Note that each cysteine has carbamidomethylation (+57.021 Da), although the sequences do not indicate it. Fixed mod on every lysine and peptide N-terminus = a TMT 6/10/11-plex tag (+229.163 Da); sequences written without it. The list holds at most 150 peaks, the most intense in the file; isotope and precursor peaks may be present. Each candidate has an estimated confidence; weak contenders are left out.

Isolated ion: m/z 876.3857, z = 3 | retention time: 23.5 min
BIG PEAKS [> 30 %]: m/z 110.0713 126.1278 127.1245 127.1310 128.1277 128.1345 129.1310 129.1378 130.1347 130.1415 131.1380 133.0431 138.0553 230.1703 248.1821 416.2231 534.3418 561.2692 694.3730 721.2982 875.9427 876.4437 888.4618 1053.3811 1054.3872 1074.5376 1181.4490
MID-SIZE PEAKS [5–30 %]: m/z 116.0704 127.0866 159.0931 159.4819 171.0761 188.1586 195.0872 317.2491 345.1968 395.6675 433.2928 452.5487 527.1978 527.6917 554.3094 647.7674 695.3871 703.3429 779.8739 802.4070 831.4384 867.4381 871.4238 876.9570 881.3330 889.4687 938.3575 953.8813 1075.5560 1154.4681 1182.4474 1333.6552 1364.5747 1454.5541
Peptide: no reliable match

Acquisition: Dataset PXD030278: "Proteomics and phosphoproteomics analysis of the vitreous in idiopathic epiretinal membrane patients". The sample is from Homo sapiens. Sample conditions: material: vitreous humor. Peptides were produced with trypsin as the protease. MS/MS on Orbitrap Exploris 480, fragmentation by HCD.